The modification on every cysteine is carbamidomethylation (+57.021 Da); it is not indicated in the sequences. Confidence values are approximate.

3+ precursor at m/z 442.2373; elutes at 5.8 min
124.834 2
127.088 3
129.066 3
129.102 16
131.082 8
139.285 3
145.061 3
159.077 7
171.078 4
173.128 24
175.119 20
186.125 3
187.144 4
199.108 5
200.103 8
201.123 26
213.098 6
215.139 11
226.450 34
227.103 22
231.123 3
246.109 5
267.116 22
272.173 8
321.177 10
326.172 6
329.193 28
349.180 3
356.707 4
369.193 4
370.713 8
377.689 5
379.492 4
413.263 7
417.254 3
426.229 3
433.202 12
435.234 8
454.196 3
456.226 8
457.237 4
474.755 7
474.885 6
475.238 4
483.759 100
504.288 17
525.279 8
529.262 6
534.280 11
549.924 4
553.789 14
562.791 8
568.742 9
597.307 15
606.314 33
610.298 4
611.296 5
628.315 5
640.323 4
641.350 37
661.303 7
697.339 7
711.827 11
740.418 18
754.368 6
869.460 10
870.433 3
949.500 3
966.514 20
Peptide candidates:
1. LSGTPEVHSNKR: 99%
Chemical formula: C55H93N19O19
Precursor mass error: +0.4 ppm
Intensity explained: 62%
Backbone bonds with an ion: 10 of 11
Taxon: Homo sapiens
Order taken from the database: N10-K11
Annotated peaks: 131.082: GT-CO internal | 145.061: SG internal | 159.077: GT internal | 173.128: a2 | 175.119: y1 | 199.108: TP internal | 201.123: b2 | 227.103: PE internal | 246.109: SGT internal | 321.177: y5^2 | 326.172: PEV internal | 370.713: y6^2 | 417.254: y3 | 426.229: y7-H2O^2 | 435.234: y7^2 | 474.755: y8-H2O^2 | 475.238: y8-NH3^2 | 483.759: y8^2 | 504.288: y4 | 525.279: y9-H2O^2 | 534.280: y9^2 | 553.789: y10-H2O^2 | 562.791: y10^2 | 597.307: y11-H2O^2 | 606.314: y11^2 | 641.350: y5 | 740.418: y6 | 869.460: y7 | 949.500: y8-NH3 | 966.514: y8

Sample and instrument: This one is from Homo sapiens. Conditions of this sample: material: decellularized placental extracellular matrix. The proteins were cleaved with trypsin. Instrument | Orbitrap Exploris 480.